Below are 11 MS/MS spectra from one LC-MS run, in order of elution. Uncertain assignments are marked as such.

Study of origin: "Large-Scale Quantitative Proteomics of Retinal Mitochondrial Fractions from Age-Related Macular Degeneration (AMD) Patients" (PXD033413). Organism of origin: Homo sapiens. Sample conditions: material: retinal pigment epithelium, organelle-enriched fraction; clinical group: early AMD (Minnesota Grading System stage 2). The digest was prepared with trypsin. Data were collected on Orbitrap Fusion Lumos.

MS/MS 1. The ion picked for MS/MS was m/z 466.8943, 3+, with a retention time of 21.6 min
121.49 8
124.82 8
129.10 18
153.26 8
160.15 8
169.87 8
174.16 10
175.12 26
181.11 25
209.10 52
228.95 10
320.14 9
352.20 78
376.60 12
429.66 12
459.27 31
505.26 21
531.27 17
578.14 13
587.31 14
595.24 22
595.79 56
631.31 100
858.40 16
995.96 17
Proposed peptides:
1) HAESVGDGERVSR (90%)
Share of listed intensity explained: 61% | Bonds covered: 5 of 12 | Observed mass: 1397.661 Da
Annotated peaks:
* 175.12 = y1 +R
* 352.20 = y6++
* 531.27 = y10++
* 595.79 = y11++ +E
* 631.31 = y12++ +A
* 209.10 = b2 +HA
* 320.14 = b3-H2O
* 181.11 = a2

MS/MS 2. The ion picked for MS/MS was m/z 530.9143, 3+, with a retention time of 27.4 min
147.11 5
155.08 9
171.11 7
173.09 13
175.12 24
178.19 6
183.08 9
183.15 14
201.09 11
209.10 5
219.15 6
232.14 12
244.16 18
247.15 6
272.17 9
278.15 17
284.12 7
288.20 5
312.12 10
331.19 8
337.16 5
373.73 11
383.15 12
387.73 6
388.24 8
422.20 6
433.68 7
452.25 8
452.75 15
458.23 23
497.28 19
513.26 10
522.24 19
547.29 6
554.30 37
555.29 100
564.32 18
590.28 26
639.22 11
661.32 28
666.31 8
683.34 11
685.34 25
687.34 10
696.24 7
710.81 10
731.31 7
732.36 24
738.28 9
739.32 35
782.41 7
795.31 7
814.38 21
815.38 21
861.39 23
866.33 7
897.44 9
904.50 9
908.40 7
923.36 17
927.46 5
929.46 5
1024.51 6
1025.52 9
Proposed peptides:
1) IGPEC[+57.0215]HDVQPPEGR (99%)
Share of listed intensity explained: 33% | Bonds covered: 9 of 13 | Observed mass: 1589.721 Da
Annotated peaks:
* 175.12 = y1 +R
* 232.14 = y2 +G
* 458.23 = y4 +PE
* 555.29 = y5 +P
* 278.15 = y5++
* 683.34 = y6 +Q
* 782.41 = y7 +V
* 897.44 = y8 +D
* 710.81 = y12++
* 739.32 = y13++ +G
* 171.11 = b2 +IG
* 666.31 = y6-NH3
* 284.12 = int GPE
* 639.22 = int PEC[+57.0215]HD
* 738.28 = int PEC[+57.0215]HDV
Likely also present: KVQHAPLEMGPQPR, 3+, precursor 529.95. Ions: y2 272.17, y4 497.28, y5 554.30, b5 564.32, y6 685.34, y7 814.38, y8 927.46, y9 1024.51

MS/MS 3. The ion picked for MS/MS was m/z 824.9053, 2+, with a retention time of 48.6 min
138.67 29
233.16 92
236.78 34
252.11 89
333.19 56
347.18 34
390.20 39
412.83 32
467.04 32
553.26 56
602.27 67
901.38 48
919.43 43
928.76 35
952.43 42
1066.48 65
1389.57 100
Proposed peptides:
1) HNIQDEDTIHIWK (90%)
Share of listed intensity explained: 35% | Bonds covered: 4 of 12 | Observed mass: 1647.796 Da
Annotated peaks:
* 333.19 = y2 +WK
* 252.11 = b2 +HN
* 1066.48 = b9
* 602.27 = b10++ +H
* 347.18 = b3-H2O

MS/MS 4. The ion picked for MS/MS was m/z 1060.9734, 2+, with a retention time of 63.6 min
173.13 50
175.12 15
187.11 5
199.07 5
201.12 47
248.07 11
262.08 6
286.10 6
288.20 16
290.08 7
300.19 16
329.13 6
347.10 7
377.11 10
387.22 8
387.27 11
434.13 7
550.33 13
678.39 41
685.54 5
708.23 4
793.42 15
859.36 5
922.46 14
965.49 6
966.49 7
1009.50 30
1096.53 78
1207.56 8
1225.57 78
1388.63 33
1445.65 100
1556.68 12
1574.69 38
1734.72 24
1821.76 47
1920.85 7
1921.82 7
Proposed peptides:
1) TVVSC[+57.0215]EGYESSEDQYVLR (99%)
Share of listed intensity explained: 93% | Bonds covered: 16 of 17 | Observed mass: 2119.932 Da
Annotated peaks:
* 175.12 = y1 +R
* 288.20 = y2 +L
* 387.27 = y3 +V
* 550.33 = y4 +Y
* 678.39 = y5 +Q
* 793.42 = y6 +D
* 922.46 = y7 +E
* 1009.50 = y8 +S
* 1096.53 = y9 +S
* 1225.57 = y10 +E
* 1388.63 = y11 +Y
* 1445.65 = y12 +G
* 1574.69 = y13 +E
* 1734.72 = y14 +C[+57.0215]
* 1821.76 = y15 +S
* 201.12 = b2 +TV
* 300.19 = b3 +V
* 387.22 = b4 +S
* 1207.56 = y10-H2O
* 1556.68 = y13-H2O
* 859.36 = y14-NH3++
* 173.13 = a2
* 187.11 = int VS
* 248.07 = int SC[+57.0215]
* 262.08 = int C[+57.0215]E-CO
* 290.08 = int C[+57.0215]E
* 347.10 = int C[+57.0215]EG
* 377.11 = int SC[+57.0215]E
* 434.13 = int SC[+57.0215]EG

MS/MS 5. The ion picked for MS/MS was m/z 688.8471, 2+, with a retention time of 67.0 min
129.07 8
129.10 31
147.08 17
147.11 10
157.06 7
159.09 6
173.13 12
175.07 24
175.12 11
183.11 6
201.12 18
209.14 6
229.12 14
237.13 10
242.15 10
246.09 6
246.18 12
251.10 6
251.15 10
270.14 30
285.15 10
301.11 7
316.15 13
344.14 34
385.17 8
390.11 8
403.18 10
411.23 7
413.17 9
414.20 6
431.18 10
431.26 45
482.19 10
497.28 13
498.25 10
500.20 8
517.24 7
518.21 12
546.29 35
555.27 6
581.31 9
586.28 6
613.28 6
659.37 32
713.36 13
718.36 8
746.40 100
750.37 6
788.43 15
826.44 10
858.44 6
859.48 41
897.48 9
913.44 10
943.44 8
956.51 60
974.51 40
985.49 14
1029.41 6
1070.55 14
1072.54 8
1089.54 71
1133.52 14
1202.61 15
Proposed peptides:
1) SSLDDLSIDGQVK (99%)
Share of listed intensity explained: 65% | Bonds covered: 10 of 12 | Observed mass: 1375.680 Da
Annotated peaks:
* 147.11 = y1 +K
* 246.18 = y2 +V
* 431.26 = y4 +GQ
* 546.29 = y5 +D
* 659.37 = y6 +I
* 746.40 = y7 +S
* 859.48 = y8 +L
* 974.51 = y9 +D
* 1089.54 = y10 +D
* 1202.61 = y11 +L
* 175.07 = b2 +SS
* 403.18 = b4 +LD
* 518.21 = b5 +D
* 129.10 = y1-H2O
* 157.06 = b2-H2O
* 270.14 = b3-H2O
* 385.17 = b4-H2O
* 500.20 = b5-H2O
* 613.28 = b6-H2O
* 147.08 = a2
* 173.13 = int SL-CO
* 183.11 = int SL-H2O
* 201.12 = int SL
* 229.12 = int LD
* 285.15 = int GQV
* 316.15 = int SLD
* 344.14 = int LDD
* 414.20 = int IDGQ
* 431.18 = int SLDD

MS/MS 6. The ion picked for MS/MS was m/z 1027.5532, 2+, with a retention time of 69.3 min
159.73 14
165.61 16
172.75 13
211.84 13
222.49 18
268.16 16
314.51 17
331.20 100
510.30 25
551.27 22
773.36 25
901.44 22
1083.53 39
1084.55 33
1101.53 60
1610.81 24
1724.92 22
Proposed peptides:
1) HALDAHQQSIPAVLEIPSK (90%)
Share of listed intensity explained: 64% | Bonds covered: 5 of 18 | Observed mass: 2053.092 Da
Annotated peaks:
* 331.20 = y3 +PSK
* 773.36 = b7
* 901.44 = b8 +Q
* 1101.53 = b10 +SI
* 551.27 = b10++
* 1610.81 = b15
* 1083.53 = b10-H2O
* 268.16 = int PAV

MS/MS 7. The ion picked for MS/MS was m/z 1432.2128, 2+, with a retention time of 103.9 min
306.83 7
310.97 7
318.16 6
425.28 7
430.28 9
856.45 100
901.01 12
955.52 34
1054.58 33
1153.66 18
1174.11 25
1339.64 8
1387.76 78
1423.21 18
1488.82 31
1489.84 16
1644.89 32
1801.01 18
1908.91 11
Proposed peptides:
1) SVGASDGSSWEGVGVTPHVVVPAEEALAR (90%)
Share of listed intensity explained: 89% | Bonds covered: 10 of 28 | Observed mass: 2862.411 Da
Annotated peaks:
* 430.28 = y4
* 856.45 = y8
* 955.52 = y9 +V
* 1054.58 = y10 +V
* 1153.66 = y11 +V
* 1387.76 = y13 +PH
* 1488.82 = y14 +T
* 1644.89 = y16 +GV
* 1801.01 = y18 +GV
* 901.01 = y18++
* 1174.11 = y23++
* 1908.91 = b20
* 1423.21 = precursor-H2O++

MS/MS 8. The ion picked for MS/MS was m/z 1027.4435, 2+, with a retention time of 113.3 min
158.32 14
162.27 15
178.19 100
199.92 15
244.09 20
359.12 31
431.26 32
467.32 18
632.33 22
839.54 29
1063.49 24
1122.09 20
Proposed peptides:
1) NEDLWDSM[+15.9949]ASIC[+57.0215]PTDGVK (60%)
Observed mass: 2052.872 Da
Annotated peaks:
* 244.09 = b2 +NE
* 359.12 = b3 +D

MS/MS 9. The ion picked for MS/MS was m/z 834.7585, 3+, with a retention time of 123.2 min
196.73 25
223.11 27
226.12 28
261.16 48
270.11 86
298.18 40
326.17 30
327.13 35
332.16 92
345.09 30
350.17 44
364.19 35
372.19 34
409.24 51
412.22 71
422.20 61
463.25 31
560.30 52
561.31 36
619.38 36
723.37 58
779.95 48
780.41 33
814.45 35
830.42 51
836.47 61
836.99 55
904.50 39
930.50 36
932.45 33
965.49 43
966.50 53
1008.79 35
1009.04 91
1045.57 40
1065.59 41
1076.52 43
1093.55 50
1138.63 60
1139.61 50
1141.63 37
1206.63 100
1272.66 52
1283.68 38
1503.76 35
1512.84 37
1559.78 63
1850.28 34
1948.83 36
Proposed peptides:
1) GPDGLGFSIVGGYGSPHGDLPIYVK (90%)
Share of listed intensity explained: 24% | Bonds covered: 7 of 24 | Observed mass: 2501.254 Da
Annotated peaks:
* 409.24 = y3 +YVK
* 619.38 = y5 +PI
* 1138.63 = y10
* 723.37 = y13++ +YGS
* 1559.78 = y15 +GG
* 780.41 = y15++
* 270.11 = b3 +GPD
* 327.13 = b4 +G
* 561.31 = y10-NH3++
* 422.20 = b5-H2O
* 326.17 = int DLP

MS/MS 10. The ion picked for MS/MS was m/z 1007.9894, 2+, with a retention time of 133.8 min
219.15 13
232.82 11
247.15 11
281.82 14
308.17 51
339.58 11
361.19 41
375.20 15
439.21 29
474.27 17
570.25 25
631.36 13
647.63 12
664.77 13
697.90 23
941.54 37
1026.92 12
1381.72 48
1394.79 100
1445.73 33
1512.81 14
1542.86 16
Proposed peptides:
1) VAHMMPDILLALTDDM[+15.9949]GR (60%)
Observed mass: 2013.964 Da
Annotated peaks:
* 1445.73 = y13
* 308.17 = b3 +VAH
* 439.21 = b4 +M
* 570.25 = b5 +M

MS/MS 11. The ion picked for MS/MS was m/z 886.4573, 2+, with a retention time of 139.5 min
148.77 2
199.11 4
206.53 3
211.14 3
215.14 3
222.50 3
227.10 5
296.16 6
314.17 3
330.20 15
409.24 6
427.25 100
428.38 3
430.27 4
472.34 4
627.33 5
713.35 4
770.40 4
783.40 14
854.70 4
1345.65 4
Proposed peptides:
1) GAAPESSLITFEAAPPTL (60%)
Observed mass: 1770.900 Da
Annotated peaks:
* 330.20 = y3 +PTL
* 427.25 = y4 +P
* 713.35 = b8
* 1345.65 = b14
* 215.14 = y2-H2O
* 409.24 = y4-H2O
* 199.11 = int PT
* 227.10 = int PE
* 296.16 = int PPT